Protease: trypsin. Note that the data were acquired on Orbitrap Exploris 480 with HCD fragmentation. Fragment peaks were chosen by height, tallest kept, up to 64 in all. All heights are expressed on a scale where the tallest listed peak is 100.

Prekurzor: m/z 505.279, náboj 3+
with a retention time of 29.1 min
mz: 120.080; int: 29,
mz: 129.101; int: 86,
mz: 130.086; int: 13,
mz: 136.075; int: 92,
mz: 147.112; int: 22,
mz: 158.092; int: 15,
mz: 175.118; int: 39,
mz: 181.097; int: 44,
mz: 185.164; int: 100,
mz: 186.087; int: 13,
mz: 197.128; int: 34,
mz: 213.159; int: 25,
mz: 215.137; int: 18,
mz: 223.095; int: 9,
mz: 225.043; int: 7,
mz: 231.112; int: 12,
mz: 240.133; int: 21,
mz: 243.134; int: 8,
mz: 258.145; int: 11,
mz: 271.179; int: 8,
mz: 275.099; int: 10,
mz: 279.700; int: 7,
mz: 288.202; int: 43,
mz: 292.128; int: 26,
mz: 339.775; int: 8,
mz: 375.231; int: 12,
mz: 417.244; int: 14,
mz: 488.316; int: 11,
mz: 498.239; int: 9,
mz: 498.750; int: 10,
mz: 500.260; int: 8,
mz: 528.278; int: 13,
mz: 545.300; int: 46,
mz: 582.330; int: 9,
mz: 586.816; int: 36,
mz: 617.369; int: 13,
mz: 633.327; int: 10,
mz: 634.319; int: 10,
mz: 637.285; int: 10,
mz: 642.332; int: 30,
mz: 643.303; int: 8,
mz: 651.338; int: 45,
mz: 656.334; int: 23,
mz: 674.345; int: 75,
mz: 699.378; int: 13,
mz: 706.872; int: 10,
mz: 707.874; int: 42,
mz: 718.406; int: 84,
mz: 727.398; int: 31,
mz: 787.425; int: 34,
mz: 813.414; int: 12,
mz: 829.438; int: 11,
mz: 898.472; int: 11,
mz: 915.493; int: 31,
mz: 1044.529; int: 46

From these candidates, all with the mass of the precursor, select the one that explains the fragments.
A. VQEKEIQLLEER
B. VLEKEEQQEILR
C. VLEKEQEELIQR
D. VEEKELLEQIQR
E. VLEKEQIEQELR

It's E: VLEKEQIEQELR.

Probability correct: 0.99
Peaks accounted for: y1-NH3 = 158.092, y1 = 175.118, a2 = 185.164, b2 = 213.159, int. LE-CO = 215.137, int. EK-H2O = 240.133, int. LE = 243.134, int. EK = 258.145, y2-NH3 = 271.179, y2 = 288.202, y3 = 417.244, y4-NH3 = 528.278, y4 = 545.300, y9²⁺ = 586.816, y10-H2O²⁺ = 642.332, y10²⁺ = 651.338, y5-H2O = 656.334, y5 = 674.345, y11²⁺ = 707.874, b6 = 727.398, y6 = 787.425, y7 = 915.493, y8 = 1044.529